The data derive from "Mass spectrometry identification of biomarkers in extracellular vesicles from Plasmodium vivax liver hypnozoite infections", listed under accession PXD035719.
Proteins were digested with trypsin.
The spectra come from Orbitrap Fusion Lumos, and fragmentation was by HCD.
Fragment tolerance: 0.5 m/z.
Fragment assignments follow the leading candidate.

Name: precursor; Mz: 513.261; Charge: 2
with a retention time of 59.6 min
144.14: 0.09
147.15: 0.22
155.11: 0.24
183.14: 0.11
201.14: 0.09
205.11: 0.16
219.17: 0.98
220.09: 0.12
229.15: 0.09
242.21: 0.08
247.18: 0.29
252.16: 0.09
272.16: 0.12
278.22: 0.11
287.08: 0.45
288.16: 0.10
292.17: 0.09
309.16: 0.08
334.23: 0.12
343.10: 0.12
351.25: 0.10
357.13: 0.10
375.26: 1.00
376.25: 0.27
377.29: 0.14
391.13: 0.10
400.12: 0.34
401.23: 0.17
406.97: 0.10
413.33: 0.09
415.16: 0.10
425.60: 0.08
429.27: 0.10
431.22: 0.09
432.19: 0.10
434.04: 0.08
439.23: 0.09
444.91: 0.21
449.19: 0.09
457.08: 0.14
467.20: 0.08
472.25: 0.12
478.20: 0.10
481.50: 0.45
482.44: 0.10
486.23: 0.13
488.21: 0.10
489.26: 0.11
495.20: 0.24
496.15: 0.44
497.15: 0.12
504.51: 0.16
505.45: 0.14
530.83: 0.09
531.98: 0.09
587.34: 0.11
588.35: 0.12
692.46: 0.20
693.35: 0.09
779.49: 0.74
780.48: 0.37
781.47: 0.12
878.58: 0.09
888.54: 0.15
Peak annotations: 147.15 y(1); 278.22 y(2); 375.26 y(3); 488.21 y(4); 692.46 y(6); 779.49 y(7); 878.58 y(8); 247.18 b(2); 334.23 b(3); 391.13 b(4); 229.15 b(2)-H2O; 219.17 a(2); 504.51 prec-H2O(2+); 376.25 y(3) iso1; 693.35 y(6) iso1; 780.48 y(7) iso1
Proposed sequence: M(ox)VSGFIPMK (confident)
Modified residues: oxidation on M1; Molecular formula: C46H76N10O12S2; Theoretical neutral mass: 1024.5086 Da; Matched intensity: 42%; Order not shown by the fragments: none